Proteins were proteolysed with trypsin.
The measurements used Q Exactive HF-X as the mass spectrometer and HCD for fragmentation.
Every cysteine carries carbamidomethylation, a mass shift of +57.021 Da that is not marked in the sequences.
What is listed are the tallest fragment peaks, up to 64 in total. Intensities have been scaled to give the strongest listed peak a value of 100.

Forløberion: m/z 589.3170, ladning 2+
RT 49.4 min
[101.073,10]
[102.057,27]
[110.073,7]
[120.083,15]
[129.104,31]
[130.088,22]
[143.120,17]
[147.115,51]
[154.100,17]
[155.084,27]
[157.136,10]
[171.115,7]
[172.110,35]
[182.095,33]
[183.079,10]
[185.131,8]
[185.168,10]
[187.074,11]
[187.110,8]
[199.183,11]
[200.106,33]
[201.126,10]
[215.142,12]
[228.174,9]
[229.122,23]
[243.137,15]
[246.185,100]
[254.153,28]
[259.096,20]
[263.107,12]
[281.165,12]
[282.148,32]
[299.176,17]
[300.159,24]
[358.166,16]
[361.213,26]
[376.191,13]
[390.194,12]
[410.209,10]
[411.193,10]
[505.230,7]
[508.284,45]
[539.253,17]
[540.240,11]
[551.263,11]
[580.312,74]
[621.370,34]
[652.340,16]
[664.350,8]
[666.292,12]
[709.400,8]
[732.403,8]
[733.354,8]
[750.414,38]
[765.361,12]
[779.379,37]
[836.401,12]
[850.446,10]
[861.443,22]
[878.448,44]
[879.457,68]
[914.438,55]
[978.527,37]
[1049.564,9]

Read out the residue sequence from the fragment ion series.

Precursor neutral mass is 1176.619 Da (m/z 589.3170, charge state 2+).

Beginning at water plus a proton (19.018), read the y ions from the C-terminus:
y1 147.115: +128.097 = K
y2 246.185: +99.070 = V
y3 361.213: +115.028 = D
y4 508.284: +147.071 = F
y5 621.370: +113.086 = L/I
y6 750.414: +129.044 = E
y7 879.457: +129.043 = E
y8 978.527: +99.070 = V
y9 1049.564: +71.037 = A
From the final y ion to the whole peptide (MH+): 128.06 = Q

b series, reading in from the N-terminus, initial value a proton (1.007):
b2 200.106: +199.099 = a gap consistent with A + Q
b3 299.176: +99.070 = V

With a calculated mass of 1176.603 Da, QAVEEIFDVK is the matched peptide. Caveat: nothing in these steps tells L from I.

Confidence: very strong
Marked peaks:
101.073,a1
102.057,E immonium
120.083,F immonium
129.104,y1-H2O
130.088,y1-NH3
143.120,int. AV-CO
147.115,y1
171.115,int. AV
172.110,a2
182.095,b2-H2O
183.079,b2-NH3
200.106,b2
201.126,int. VE-CO
215.142,int. EI-CO
228.174,y2-H2O
229.122,int. VE
243.137,int. EI
246.185,y2
259.096,int. EE
263.107,int. FD
281.165,b3-H2O
282.148,b3-NH3
299.176,b3
300.159,int. AVE
358.166,int. VEE
361.213,y3
376.191,int. IFD
410.209,b4-H2O
411.193,b4-NH3
508.284,y4
539.253,b5-H2O
540.240,b5-NH3
580.312,p-H2O²⁺
621.370,y5
652.340,b6-H2O
732.403,y6-H2O
750.414,y6
861.443,y7-H2O
879.457,y7
914.438,b8-H2O
978.527,y8
1049.564,y9